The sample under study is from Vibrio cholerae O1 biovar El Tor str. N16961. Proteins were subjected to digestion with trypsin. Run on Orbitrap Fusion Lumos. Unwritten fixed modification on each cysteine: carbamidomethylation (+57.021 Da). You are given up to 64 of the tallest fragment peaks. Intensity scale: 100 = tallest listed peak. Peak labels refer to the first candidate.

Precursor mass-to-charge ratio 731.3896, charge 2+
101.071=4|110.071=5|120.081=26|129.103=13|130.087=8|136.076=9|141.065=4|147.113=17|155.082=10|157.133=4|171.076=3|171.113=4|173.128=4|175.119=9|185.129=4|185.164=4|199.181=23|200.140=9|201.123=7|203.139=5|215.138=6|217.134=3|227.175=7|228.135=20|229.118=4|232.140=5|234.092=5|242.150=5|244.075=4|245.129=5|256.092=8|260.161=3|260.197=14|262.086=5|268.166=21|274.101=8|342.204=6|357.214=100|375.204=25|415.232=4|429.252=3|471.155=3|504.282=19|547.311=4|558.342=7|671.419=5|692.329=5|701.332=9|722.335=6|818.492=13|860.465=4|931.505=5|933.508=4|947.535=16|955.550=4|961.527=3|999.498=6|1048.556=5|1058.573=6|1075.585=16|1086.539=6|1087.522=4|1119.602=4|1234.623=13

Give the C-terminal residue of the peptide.
Residue: arginine (R).

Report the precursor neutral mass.
First m/z − 1.00728, then × 2: 1460.765 Da.

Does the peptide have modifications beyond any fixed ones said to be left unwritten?
No, there is none to report.

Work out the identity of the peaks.
101.071 imm(Q), 120.081 imm(F), 141.065 b2-H2O, 175.119 y1, 232.140 y2, 256.092 b3-H2O, 274.101 b3, 375.204 int(FIN), 558.342 y5, 671.419 y6, 818.492 y7, 947.535 y8, 1058.573 y9-NH3, 1075.585 y9

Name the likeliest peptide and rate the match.
GTDIQEFINIVGR [0.99]
Apparently also in the isolation window: LIDASTAEIVETAK, 2+, precursor 730.90. Ions: 147.113 y1, 227.175 b2, 342.204 b3, 547.311 y5, 961.527 y9, 1048.556 y10, 1234.623 y12